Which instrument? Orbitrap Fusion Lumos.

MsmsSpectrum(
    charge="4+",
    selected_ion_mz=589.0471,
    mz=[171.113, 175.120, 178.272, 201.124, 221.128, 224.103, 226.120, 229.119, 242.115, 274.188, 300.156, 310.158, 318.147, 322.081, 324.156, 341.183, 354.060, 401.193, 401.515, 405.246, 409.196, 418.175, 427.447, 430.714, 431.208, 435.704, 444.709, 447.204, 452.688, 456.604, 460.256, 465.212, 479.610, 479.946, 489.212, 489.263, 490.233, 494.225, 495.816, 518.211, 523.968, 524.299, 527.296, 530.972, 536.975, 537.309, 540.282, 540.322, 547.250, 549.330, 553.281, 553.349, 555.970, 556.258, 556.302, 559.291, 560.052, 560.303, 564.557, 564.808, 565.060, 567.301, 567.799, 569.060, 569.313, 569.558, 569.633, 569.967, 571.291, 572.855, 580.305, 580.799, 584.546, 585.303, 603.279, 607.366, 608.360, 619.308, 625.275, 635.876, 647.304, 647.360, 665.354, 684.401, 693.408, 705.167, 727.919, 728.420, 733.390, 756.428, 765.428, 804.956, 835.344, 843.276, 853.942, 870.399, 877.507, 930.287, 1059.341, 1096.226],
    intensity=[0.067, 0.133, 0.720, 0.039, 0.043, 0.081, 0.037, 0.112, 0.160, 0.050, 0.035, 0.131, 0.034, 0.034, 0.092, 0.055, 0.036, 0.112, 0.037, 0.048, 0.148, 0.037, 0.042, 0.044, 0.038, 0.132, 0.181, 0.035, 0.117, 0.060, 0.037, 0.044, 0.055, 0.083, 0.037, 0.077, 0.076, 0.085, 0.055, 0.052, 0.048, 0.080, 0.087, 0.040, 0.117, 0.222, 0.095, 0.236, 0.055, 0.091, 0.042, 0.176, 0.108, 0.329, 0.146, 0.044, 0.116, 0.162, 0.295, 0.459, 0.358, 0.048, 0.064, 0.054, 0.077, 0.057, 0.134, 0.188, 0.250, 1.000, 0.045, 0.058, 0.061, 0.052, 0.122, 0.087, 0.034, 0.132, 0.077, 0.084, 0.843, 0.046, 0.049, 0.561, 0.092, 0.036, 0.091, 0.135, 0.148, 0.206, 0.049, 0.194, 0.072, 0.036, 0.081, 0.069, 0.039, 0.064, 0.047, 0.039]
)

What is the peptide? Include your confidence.
1) HRDTHPGSPGS[Phospho]PGPALRPLPAR | secure, 99%

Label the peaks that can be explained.
175.120 -> y1; 553.349 -> y5; 495.816 -> y9++; 572.855 -> y11++; 733.390 -> y14++; 489.263 -> y14+++; 853.942 -> y17++; 569.633 -> y17+++; 409.196 -> b3; 647.304 -> b5; 324.156 -> b5++; 401.193 -> b7++; 444.709 -> b8++; 607.366 -> y12-H3PO4++; 635.876 -> y13-H3PO4++; 684.401 -> y14-H3PO4++; 727.919 -> y15-H3PO4++; 756.428 -> y16-H3PO4++; 804.956 -> y17-H3PO4++; 870.399 -> b8-H2O; 435.704 -> b8-H2O++; 556.258 -> b11-H3PO4++; 619.308 -> a5; 564.557 -> prec-H3PO4++++; 584.546 -> prec-H2O++++; 224.103 -> internal-PGS-H2O; 226.120 -> internal-GPA; 242.115 -> internal-PGS; 322.081 -> internal-PGS[Phospho]; 564.808 -> prec-H3PO4++++ 13C; 565.060 -> prec-H3PO4++++ 13C2; 569.967 -> y17+++ 13C; 728.420 -> y15-H3PO4++ 13C

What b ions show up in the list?
b3, b5, b7 and b8.